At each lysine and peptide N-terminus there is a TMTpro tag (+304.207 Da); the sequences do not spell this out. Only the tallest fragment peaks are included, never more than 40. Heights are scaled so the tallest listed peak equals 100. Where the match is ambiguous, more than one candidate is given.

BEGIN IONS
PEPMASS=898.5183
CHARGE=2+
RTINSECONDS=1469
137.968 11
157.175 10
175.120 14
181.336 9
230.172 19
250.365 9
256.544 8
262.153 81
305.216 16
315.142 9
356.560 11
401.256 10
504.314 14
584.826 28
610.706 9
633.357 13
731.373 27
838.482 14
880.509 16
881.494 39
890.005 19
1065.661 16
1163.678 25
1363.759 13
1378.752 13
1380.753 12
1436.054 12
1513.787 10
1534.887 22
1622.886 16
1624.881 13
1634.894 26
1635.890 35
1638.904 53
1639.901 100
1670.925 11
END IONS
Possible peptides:
1. QAEKPVASDSR, 0.99
Modified residues: only the fixed ones
Explained intensity: 34%
Source protein: Ryanodine receptor 2 (Ryr2, E9Q401)
Precursor neutral mass: 1795.022 Da
What each peak is: [(175.120, "y1+"), (262.153, "y2+"), (731.373, "y7+"), (1163.678, "y8+"), (1363.759, "y10+"), (504.314, "b2+"), (633.357, "b3+"), (1065.661, "b4+"), (1534.887, "b9+"), (890.005, "parent-NH3++"), (305.216, "cleaved tag")]

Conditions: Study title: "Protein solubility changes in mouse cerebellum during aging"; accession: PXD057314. Species sampled: Mus musculus. Conditions of this sample: run type: fraction series; material: cerebellum; fraction: 64. The sample was digested using trypsin. Note that the data were acquired on Orbitrap Exploris 480 with HCD fragmentation.